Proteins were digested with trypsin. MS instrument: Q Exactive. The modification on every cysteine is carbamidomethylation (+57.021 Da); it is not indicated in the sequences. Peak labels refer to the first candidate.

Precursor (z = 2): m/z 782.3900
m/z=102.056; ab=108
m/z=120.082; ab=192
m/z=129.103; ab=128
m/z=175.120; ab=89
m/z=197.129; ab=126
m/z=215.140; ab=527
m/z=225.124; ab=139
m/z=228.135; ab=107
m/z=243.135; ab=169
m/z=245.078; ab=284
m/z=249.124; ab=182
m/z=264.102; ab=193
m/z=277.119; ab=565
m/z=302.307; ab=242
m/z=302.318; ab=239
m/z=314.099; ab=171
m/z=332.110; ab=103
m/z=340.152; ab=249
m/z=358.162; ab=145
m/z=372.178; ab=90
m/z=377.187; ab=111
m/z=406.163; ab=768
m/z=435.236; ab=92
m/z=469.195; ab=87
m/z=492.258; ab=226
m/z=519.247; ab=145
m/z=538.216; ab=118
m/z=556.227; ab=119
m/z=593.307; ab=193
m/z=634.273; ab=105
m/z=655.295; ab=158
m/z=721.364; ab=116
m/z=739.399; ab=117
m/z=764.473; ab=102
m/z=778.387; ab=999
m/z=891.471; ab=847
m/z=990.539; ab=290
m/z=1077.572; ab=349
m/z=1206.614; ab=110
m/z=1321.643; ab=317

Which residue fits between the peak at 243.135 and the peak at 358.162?
It works out to 115.027, which fits aspartate (D) (residue mass 115.027).

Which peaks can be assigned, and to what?
a1 102.056
y1 175.120
a2 215.140
b2-H2O 225.124
b2 243.135
DE internal 245.078
DES-H2O internal 314.099
DES internal 332.110
b3-H2O 340.152
b3 358.162
y3 435.236
b4-H2O 469.195
y4 492.258
b5-H2O 556.227
y5 593.307
b6-H2O 655.295
y6 721.364
y7 778.387
y8 891.471
y9 990.539
y10 1077.572
y11 1206.614
y12 1321.643

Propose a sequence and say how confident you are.
EIDESVLGQTGPYR - confident